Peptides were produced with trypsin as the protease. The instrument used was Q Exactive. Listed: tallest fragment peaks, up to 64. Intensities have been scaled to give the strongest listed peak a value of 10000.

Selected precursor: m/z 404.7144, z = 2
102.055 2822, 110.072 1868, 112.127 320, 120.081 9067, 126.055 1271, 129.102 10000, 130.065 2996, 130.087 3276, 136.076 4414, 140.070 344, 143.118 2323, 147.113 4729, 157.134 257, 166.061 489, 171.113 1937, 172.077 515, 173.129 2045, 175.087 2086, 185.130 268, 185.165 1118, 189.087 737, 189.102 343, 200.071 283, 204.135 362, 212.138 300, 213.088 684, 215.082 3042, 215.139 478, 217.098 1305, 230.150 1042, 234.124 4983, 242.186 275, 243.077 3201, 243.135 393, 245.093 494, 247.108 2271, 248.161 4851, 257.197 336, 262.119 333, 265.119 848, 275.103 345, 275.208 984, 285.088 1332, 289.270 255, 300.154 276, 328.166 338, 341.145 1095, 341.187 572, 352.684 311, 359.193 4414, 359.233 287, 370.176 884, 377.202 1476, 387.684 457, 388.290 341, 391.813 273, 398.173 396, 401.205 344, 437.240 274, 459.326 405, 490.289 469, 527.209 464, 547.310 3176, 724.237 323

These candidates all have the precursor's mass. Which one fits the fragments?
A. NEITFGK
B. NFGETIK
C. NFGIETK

(C)

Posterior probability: 0.95
Peak assignments:
102.055	imm E
120.081	imm F
129.102	y1-18
130.087	y1-17
147.113	y1
230.150	y2-18
234.124	a2
245.093	b2-17
248.161	y2
262.119	b2
300.154	internal-GIE
359.193	y3-18
377.202	y3
401.205	internal-GIET
490.289	y4
547.310	y5